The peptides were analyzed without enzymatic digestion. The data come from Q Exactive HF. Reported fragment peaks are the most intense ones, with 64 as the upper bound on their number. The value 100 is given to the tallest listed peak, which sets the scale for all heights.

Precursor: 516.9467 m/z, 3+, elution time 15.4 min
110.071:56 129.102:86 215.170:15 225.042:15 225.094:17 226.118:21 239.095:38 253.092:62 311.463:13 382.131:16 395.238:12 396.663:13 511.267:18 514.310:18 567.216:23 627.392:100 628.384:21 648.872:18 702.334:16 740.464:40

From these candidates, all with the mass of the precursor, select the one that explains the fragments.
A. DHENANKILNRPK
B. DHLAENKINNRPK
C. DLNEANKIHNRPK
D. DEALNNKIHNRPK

A, peptide DHENANKILNRPK. How many b and y ions does each candidate match? 7 for A, 3 for B, 1 for C and 1 for D.

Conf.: 0.99
Peak labels: immonium H 110.071; y1-H2O 129.102; a2 225.094; b2 253.092; b3 382.131; b7-NH3++ 396.663; parent-NH3+++ 511.267; y4 514.310; b5 567.216; y5 627.392; y11++ 648.872; y6 740.464